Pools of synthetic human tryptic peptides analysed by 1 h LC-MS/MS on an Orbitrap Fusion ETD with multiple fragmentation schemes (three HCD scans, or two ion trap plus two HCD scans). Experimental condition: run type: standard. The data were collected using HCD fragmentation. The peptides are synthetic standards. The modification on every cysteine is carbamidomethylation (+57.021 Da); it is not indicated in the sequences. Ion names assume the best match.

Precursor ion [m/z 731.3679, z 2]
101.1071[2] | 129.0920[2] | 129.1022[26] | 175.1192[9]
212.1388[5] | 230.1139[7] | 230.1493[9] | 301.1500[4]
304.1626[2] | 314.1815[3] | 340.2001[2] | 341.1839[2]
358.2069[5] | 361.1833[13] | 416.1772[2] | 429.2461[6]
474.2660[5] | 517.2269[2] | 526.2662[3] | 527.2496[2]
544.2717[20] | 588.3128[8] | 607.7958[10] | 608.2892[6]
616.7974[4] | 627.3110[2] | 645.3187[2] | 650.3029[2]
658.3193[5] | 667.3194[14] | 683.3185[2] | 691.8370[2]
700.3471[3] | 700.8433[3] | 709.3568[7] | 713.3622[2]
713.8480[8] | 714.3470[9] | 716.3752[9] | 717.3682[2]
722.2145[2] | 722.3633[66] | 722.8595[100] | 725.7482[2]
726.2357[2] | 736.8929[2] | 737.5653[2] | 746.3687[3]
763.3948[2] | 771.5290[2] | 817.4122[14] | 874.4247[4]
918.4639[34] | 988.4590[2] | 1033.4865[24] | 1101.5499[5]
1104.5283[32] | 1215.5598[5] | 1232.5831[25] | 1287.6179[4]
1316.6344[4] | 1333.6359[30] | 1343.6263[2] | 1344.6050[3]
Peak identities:
y1 175.12
y2 304.16
y3 361.18
y4 474.27
y5 588.31
y6 716.38
y7 817.41
y8 918.46
y9 1033.49
y10 1104.53
y11 1232.58
y11^2 616.80
y12 1333.64
y12^2 667.32
b2 230.15
b3 358.21
b4 429.25
b5 544.27
b6 645.32
b7 746.37
b8 874.42
b9 988.46
b10 1101.55
b12 1287.62
y11-NH3 1215.56
y11-H2O^2 607.80
y11-NH3^2 608.29
y12-H2O^2 658.32
b2-H2O 212.14
b3-H2O 340.20
b3-NH3 341.18
b5-H2O 526.27
b5-NH3 527.25
b6-H2O 627.31
a1 101.11
precursor-H2O^2 722.36
precursor-NH3^2 722.86
internal TQ 230.11
internal TQA 301.15
internal TQAD 416.18
Interpretation: KTQADTTQNLGER
Probability correct: 99%
Modified residues: none; Matched intensity: 84%; Backbone bonds with an ion: 12 of 12; Residues whose order the peaks leave open: none